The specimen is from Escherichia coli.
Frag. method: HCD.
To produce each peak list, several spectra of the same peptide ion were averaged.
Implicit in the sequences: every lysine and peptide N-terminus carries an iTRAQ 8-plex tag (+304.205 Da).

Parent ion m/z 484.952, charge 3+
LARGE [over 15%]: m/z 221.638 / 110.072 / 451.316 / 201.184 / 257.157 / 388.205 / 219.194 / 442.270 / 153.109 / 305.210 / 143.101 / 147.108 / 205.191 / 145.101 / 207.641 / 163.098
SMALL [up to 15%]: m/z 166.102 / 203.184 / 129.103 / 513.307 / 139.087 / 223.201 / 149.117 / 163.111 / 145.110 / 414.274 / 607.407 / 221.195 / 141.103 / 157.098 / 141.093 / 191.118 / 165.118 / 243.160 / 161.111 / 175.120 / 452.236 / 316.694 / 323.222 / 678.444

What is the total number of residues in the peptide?
The peptide is 8 residues long.

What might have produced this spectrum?
#1 HAFDAGVK (0.99)

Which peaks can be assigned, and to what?
| m/z | ion |
|---|---|
| 110.072 | immonium H |
| 129.103 | int. GV-CO |
| 157.098 | int. GV |
| 221.638 | b1++ |
| 257.157 | b2++ |
| 305.210 | tag ion |
| 388.205 | b4++ |
| 414.274 | a1+ |
| 442.270 | b1+ |
| 451.316 | y1+ |
| 452.236 | b6++ |
| 513.307 | b2+ |
| 607.407 | y3+ |
| 678.444 | y4+ |

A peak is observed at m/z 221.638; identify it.
The peak at m/z 221.638 belongs to b1++, i.e. the first residue (H), charge 2+.

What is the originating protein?
Corrinoid adenosyltransferase (btuR, P0A9H5), residues 182 to 189.

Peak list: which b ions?
b1, b2, b4 and b6.